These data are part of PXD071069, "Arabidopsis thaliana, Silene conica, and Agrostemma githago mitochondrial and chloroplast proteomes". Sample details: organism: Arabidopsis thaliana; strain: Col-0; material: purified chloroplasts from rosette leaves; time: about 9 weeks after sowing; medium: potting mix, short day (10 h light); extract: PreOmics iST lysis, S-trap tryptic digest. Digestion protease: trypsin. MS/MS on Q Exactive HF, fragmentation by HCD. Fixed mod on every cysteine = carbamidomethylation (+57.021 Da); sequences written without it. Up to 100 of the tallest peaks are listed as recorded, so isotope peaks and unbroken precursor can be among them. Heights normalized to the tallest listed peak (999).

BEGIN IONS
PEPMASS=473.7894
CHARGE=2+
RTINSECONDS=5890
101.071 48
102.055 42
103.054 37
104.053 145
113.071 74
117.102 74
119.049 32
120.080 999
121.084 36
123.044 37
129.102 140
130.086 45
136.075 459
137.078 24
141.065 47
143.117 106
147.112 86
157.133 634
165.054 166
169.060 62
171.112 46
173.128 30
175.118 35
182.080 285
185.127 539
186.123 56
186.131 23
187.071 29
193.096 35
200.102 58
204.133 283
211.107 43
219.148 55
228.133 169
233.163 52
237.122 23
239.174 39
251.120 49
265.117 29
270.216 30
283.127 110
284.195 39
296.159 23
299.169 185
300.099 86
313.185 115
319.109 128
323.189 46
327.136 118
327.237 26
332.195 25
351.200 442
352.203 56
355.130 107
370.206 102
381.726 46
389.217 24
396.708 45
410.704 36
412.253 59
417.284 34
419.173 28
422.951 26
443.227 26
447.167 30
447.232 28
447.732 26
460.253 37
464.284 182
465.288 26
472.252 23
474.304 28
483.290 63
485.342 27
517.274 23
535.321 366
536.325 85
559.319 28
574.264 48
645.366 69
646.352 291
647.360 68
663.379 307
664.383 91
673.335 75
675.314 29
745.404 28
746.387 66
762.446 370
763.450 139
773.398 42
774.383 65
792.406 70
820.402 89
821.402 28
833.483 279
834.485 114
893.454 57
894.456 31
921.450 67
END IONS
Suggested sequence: LAVQALFGK
Posterior probability: 99%
Error: -0.5 ppm; Backbone bonds with an ion: 8 of 8; Neutral mass: 945.564 Da
Ions assigned: 147.11 y1+, 204.13 y2+, 351.20 y3+, 464.28 y4+, 535.32 y5+, 663.38 y6+, 332.20 y6++, 762.45 y7+, 381.73 y7++, 833.48 y8+, 185.13 b2+, 284.20 b3+, 412.25 b4+, 483.29 b5+, 129.10 y1-H2O+, 130.09 y1-NH3+, 186.12 y2-H2O+, 646.35 y6-NH3+, 157.13 a2+, 143.12 internal AV-CO, 171.11 internal AV, 200.10 internal QA, 228.13 internal VQ, 299.17 internal AVQ, 313.19 internal QAL, 370.21 internal AVQA, 389.22 internal ALFG, 460.25 internal QALF, 101.07 immonium Q, 120.08 immonium F, 121.08 immonium F 13C, 186.13 b2+ 13C, 352.20 y3+ 13C, 465.29 y4+ 13C, 536.33 y5+ 13C, 647.36 y6-NH3+ 13C, 664.38 y6+ 13C, 763.45 y7+ 13C, 834.49 y8+ 13C